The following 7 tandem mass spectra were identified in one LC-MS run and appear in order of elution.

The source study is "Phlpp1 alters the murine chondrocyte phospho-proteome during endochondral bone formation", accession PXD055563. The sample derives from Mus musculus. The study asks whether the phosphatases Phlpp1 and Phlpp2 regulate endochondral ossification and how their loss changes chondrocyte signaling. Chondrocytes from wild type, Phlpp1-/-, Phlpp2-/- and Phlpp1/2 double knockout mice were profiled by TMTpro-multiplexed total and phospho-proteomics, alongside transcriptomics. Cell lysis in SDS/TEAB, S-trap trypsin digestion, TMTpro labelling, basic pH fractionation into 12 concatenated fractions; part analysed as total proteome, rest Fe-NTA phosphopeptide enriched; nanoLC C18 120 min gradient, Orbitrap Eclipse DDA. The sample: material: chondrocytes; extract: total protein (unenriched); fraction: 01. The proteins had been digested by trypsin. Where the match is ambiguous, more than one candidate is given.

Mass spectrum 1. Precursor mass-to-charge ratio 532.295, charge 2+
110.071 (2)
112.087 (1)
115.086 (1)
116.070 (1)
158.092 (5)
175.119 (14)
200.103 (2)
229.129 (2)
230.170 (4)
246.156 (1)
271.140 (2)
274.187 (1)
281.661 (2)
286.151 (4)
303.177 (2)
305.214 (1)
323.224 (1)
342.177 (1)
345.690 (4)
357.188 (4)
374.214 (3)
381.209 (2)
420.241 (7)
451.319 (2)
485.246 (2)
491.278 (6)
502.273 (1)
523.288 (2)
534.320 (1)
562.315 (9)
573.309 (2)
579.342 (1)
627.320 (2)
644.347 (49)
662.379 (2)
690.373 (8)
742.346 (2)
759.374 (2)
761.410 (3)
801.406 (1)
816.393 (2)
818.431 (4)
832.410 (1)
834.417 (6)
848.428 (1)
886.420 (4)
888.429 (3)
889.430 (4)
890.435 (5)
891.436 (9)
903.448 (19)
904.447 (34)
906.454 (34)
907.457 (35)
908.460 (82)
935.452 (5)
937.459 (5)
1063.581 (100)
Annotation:
* 175.119 = y_1+
* 246.156 = y_2+
* 303.177 = y_3+
* 374.214 = y_4+
* 502.273 = y_5+
* 573.309 = y_6+
* 644.347 = y_7+
* 420.241 = b_1+
* 491.278 = b_2+
* 562.315 = b_3+
* 690.373 = b_4+
* 761.410 = b_5+
* 818.431 = b_6+
* 158.092 = y_1-NH3+
* 229.129 = y_2-NH3+
* 286.151 = y_3-NH3+
* 357.188 = y_4-NH3+
* 485.246 = y_5-NH3+
* 627.320 = y_7-NH3+
* 801.406 = b_6-NH3+
* 534.320 = a_3+
* 662.379 = a_4+
* 523.288 = precursor-H2O++
* 1063.581 = precursor+
* 200.103 = int(AGA)
* 271.140 = int(AAQ)
* 342.177 = int(AAQA)
* 112.087 = immonium R-NH3
* 305.214 = tag ion
Proposed peptide: [TMTpro]-DAAQAGAR
Confidence: very strong
Elemental formula: C37[13C]7H75N13[15N]2O15; Calculated mass: 1062.5743 Da; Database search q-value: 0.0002; Observed mass: 1062.575 Da

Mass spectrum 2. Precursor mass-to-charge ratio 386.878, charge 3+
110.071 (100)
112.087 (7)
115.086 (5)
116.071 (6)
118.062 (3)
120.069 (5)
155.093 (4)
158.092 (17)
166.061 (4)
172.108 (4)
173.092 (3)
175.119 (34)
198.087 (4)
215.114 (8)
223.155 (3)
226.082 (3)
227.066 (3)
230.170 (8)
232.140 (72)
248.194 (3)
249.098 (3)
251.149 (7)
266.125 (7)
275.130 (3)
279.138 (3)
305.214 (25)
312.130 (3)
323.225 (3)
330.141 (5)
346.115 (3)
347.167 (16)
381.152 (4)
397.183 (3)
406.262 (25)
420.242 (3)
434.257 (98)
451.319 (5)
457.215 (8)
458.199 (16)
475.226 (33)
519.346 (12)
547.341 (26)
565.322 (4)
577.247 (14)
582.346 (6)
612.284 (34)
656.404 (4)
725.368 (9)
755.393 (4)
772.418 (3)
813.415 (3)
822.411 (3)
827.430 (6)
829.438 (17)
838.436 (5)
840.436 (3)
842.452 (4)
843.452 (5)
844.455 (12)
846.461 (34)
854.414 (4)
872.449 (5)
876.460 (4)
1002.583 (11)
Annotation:
* 175.119 = y_1+
* 232.140 = y_2+
* 347.167 = y_3+
* 475.226 = y_4+
* 612.284 = y_5+
* 725.368 = y_6+
* 434.257 = b_1+
* 547.341 = b_2+
* 158.092 = y_1-NH3+
* 215.114 = y_2-NH3+
* 330.141 = y_3-NH3+
* 457.215 = y_4-H2O+
* 458.199 = y_4-NH3+
* 406.262 = a_1+
* 519.346 = a_2+
* 656.404 = a_3+
* 223.155 = int(LH-CO)
* 251.149 = int(LH)
* 266.125 = int(HQ)
* 381.152 = int(HQD)
* 110.071 = immonium H
* 112.087 = immonium R-NH3
* 305.214 = tag ion
Proposed peptide: [TMTpro]-ELHQDGR
Confidence: very strong
Elemental formula: C42[13C]7H80N14[15N]2O16; Calculated mass: 1157.6114 Da; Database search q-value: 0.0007; Observed mass: 1157.612 Da

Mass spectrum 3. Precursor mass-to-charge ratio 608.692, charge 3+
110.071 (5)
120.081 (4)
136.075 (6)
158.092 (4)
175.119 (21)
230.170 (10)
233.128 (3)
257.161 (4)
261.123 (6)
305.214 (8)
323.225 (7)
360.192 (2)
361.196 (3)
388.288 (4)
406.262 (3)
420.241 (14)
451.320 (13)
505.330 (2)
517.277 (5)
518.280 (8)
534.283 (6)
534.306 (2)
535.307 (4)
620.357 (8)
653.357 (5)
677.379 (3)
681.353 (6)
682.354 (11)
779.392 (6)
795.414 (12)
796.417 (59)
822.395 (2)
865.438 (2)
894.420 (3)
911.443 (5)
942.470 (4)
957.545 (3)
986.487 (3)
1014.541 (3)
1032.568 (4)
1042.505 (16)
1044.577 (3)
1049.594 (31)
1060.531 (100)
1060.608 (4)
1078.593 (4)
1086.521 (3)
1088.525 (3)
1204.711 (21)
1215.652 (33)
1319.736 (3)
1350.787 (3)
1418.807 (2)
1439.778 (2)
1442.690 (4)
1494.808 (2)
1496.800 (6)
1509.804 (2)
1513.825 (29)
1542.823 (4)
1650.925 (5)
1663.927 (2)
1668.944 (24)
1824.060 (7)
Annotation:
* 175.119 = y_1+
* 361.196 = y_2+
* 1204.711 = y_8+
* 1319.736 = y_9+
* 1418.807 = y_10+
* 406.262 = b_1+
* 505.330 = b_2+
* 620.357 = b_3+
* 677.379 = b_4+
* 1350.787 = b_8+
* 158.092 = y_1-NH3+
* 1824.060 = precursor+
* 305.214 = tag ion
Proposed peptide: [TMTpro]-TVDGPSGK[TMTpro]LWR
Confidence: strong
Elemental formula: C70[13C]14H136N18[15N]4O22; Calculated mass: 1823.0551 Da; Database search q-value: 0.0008; Observed mass: 1823.054 Da

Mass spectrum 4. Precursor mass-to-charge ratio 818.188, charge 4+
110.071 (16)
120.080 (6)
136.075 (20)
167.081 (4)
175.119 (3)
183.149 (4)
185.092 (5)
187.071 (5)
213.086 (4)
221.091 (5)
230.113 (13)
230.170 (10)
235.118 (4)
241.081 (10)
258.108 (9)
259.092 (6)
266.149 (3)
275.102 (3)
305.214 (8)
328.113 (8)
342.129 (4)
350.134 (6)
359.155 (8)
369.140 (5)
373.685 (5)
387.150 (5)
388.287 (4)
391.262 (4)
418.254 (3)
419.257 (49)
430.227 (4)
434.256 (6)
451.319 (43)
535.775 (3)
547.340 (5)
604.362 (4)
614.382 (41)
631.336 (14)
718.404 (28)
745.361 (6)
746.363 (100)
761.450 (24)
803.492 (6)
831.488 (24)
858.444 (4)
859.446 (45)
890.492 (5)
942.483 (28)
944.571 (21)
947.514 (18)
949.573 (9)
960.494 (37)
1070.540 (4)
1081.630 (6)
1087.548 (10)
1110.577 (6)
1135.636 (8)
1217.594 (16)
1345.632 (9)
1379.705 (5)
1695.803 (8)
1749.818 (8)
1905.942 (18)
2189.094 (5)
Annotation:
* 175.119 = y_1+
* 949.573 = y_5+
* 1135.636 = y_7+
* 1379.705 = y_9+
* 1695.803 = y_12+
* 1905.942 = y_14+
* 2189.094 = y_17+
* 434.256 = b_1+
* 547.340 = b_2+
* 604.362 = b_3+
* 718.404 = b_4+
* 831.488 = b_5+
* 944.571 = b_6+
* 1081.630 = b_7+
* 803.492 = a_5+
* 761.450 = int(DNK[TMTpro]V)
* 110.071 = immonium H
* 305.214 = tag ion
Proposed peptide: [TMTpro]-EIGNLLHPSVPISNDEDADNK[TMTpro]VER
Confidence: very strong
Elemental formula: C128[13C]14H231N35[15N]4O48; Calculated mass: 3268.7185 Da; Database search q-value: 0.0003; Observed mass: 3268.723 Da

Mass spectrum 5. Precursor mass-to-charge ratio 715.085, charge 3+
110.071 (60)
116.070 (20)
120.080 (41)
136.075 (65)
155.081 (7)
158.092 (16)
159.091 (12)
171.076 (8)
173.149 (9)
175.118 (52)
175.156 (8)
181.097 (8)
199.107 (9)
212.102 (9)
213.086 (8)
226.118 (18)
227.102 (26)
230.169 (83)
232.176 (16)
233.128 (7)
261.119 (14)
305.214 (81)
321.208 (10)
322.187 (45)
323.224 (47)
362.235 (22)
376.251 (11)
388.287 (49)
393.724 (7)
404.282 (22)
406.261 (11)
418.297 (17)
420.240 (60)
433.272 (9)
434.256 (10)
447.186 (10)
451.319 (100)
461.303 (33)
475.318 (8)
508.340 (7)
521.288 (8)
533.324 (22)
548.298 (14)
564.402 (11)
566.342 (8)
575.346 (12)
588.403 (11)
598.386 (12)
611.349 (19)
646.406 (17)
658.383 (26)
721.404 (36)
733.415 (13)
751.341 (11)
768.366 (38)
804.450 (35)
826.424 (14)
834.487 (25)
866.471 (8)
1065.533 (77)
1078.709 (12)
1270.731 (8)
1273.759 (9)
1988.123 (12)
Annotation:
* 175.118 = y_1+
* 322.187 = y_2+
* 226.118 = y_3++
* 768.366 = y_6+
* 1065.533 = y_9+
* 420.240 = b_1+
* 533.324 = b_2+
* 646.406 = b_3+
* 1078.709 = b_4+
* 158.092 = y_1-NH3+
* 751.341 = y_6-NH3+
* 447.186 = int(PYGE)
* 120.080 = immonium F
* 136.075 = immonium Y
* 305.214 = tag ion
Proposed peptide: [TMTpro]-DILK[TMTpro]PTVPYGEFR
Confidence: very strong
Elemental formula: C88[13C]14H161N19[15N]4O26; Calculated mass: 2142.2334 Da; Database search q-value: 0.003; Observed mass: 2142.233 Da

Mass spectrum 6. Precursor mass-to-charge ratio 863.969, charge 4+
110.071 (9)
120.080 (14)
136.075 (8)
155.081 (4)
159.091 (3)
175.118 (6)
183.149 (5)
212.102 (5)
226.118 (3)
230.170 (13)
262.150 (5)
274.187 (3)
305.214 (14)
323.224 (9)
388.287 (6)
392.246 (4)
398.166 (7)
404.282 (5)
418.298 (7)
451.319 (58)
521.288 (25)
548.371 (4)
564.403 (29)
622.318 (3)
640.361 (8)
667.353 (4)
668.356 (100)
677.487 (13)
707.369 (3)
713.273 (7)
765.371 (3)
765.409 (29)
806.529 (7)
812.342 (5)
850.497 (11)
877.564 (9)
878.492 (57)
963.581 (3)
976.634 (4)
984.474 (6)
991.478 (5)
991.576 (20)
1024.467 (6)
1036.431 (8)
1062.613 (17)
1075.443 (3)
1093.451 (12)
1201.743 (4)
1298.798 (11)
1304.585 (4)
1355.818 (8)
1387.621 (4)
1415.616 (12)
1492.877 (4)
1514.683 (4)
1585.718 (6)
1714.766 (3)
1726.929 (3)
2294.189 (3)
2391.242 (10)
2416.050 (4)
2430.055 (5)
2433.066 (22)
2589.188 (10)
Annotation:
* 451.319 = y_1+
* 564.403 = y_2+
* 677.487 = y_3+
* 806.529 = y_4+
* 877.564 = y_5+
* 976.634 = y_6+
* 1201.743 = y_8+
* 1298.798 = y_9+
* 1355.818 = y_10+
* 1492.877 = y_11+
* 2294.189 = y_20+
* 2391.242 = y_21+
* 392.246 = b_1+
* 521.288 = b_2+
* 668.356 = b_3+
* 765.409 = b_4+
* 878.492 = b_5+
* 991.576 = b_6+
* 1062.613 = b_7+
* 640.361 = a_3+
* 850.497 = a_5+
* 963.581 = a_6+
* 1726.929 = precursor++
* 155.081 = int(PG)
* 212.102 = int(PGG)
* 226.118 = int(PQ)
* 398.166 = int(PGGGE)
* 622.318 = int(PPQVAE)
* 110.071 = immonium H
* 120.080 = immonium F
* 305.214 = tag ion
Proposed peptide: [TMTpro]-SEFPILAPGGGEGEEVSHGPPQVAELLK[TMTpro]
Confidence: very strong
Elemental formula: C143[13C]14H248N34[15N]4O48; Calculated mass: 3451.8484 Da; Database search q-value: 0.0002; Observed mass: 3451.847 Da

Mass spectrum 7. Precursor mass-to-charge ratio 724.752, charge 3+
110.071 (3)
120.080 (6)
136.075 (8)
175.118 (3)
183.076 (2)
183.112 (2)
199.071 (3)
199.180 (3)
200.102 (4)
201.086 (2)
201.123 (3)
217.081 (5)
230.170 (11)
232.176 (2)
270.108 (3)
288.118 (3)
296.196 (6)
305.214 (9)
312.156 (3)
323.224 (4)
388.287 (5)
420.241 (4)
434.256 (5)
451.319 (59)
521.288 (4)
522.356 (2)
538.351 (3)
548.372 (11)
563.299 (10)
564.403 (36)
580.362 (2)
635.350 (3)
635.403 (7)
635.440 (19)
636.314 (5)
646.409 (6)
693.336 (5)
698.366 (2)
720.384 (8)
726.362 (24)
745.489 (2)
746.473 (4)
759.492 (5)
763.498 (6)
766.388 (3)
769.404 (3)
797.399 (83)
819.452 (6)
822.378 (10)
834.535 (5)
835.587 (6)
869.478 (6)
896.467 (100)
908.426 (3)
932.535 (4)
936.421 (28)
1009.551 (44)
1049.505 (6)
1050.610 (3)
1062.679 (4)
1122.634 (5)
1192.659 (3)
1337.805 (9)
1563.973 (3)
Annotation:
* 451.319 = y_1+
* 564.403 = y_2+
* 635.440 = y_3+
* 763.498 = y_4+
* 834.535 = y_5+
* 1050.610 = y_7+
* 434.256 = b_1+
* 563.299 = b_2+
* 726.362 = b_3+
* 797.399 = b_4+
* 896.467 = b_5+
* 1009.551 = b_6+
* 1122.634 = b_7+
* 745.489 = y_4-H2O+
* 746.473 = y_4-NH3+
* 698.366 = a_3+
* 769.404 = a_4+
* 183.076 = int(EA-H2O)
* 183.112 = int(IS-H2O)
* 199.071 = int(SE-H2O)
* 200.102 = int(AQ)
* 201.086 = int(EA)
* 201.123 = int(IS)
* 217.081 = int(SE)
* 270.108 = int(SEA-H2O)
* 288.118 = int(SEA)
* 136.075 = immonium Y
* 305.214 = tag ion
Proposed peptide: [TMTpro]-EEYAVLISEAQAIK[TMTpro]
Confidence: very strong
Elemental formula: C86[13C]14H164N18[15N]4O30; Calculated mass: 2171.2335 Da; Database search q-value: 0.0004; Observed mass: 2171.234 Da